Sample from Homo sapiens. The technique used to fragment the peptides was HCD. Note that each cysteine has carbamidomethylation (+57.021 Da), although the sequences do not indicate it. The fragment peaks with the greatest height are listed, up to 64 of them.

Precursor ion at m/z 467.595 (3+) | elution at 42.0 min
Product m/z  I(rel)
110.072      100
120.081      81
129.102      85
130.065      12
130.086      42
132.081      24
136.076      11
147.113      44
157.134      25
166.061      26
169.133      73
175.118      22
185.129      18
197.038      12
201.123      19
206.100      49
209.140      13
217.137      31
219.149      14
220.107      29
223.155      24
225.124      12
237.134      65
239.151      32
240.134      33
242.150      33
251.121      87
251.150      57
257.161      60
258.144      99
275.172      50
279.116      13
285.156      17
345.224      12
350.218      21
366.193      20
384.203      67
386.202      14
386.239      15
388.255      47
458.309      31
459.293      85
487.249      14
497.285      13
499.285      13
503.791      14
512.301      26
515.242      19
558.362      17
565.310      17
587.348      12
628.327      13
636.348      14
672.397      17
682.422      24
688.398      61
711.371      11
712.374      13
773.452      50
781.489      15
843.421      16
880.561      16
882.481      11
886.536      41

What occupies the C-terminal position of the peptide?
K (lysine).

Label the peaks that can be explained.
y1 at 147.113, y2 at 275.172, y3 at 388.255, y4 at 459.293, y5 at 558.362, y7 at 773.452, y8 at 886.536, y9^2 at 512.301, b2 at 279.116, b4 at 515.242, b5 at 628.327, b7 at 843.421, y1-H2O at 129.102, y1-NH3 at 130.086, y2-H2O at 257.161, y2-NH3 at 258.144, y9-NH3^2 at 503.791, b6-H2O at 711.371, a2 at 251.121, a4 at 487.249, int(AI-CO) at 157.134, int(AI) at 185.129, int(VH-CO) at 209.140, int(HL-CO) at 223.155, int(VH) at 237.134, int(IQ) at 242.150, int(HL) at 251.150, int(NVA) at 285.156, int(VHL) at 350.218, int(FVH) at 384.203, int(TNVA) at 386.202, int(FVHL) at 497.285, imm(H) at 110.072, imm(F) at 120.081

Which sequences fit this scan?
MFVHLTNVAIQK, probability 99%

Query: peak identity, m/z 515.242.
m/z 515.242 represents b4, namely the first 4 residues (MFVH), charge 1+.

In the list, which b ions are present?
b2, b4, b5 and b7.

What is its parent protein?
Polyglutamylase complex subunit TTLL1 (TTLL1, O95922), residues 236 to 247.

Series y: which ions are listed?
y1, y2, y3, y4, y5, y7, y8 and y9.